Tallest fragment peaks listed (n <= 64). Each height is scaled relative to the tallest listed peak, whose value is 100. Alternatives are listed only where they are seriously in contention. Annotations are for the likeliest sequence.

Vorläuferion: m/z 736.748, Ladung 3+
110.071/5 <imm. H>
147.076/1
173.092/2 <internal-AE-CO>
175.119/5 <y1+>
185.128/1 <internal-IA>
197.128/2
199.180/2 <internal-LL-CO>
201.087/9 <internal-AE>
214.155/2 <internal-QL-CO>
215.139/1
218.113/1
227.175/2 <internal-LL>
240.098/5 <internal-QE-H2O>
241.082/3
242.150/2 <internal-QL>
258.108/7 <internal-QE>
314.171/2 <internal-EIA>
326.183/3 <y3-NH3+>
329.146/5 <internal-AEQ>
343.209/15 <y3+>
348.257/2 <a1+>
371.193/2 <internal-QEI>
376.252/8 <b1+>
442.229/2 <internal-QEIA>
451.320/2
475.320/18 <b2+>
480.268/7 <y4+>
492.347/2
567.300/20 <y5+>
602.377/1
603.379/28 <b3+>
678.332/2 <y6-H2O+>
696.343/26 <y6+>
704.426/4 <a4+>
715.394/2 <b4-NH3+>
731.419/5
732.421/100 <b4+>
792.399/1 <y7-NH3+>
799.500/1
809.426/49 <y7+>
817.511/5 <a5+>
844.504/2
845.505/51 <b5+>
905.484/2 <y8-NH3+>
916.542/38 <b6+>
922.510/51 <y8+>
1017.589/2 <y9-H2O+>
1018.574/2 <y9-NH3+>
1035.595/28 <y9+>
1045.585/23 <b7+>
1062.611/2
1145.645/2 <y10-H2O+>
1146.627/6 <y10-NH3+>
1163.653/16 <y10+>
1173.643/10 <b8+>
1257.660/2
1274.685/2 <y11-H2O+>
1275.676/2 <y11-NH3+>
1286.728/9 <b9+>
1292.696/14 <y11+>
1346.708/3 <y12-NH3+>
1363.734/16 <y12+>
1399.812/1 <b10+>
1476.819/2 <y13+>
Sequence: [+304.2071]-AVQEIAEQLLLESHPAR
Match probability: 99%
Modified residues: a TMTpro tag on the N-terminus | Chemical formula: C91[13C]7H163N25[15N]2O30 | Backbone bonds with an ion: 15 of 16 | Protein's organism: Rattus norvegicus | Precursor neutral mass: 2207.222 Da | Stretches of unproven order: P15-A16

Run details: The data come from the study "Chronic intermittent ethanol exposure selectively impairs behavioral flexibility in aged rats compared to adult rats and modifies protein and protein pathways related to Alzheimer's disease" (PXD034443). Taxonomy: Rattus norvegicus. Proteolytic enzyme: trypsin. MS/MS acquired on Q Exactive HF.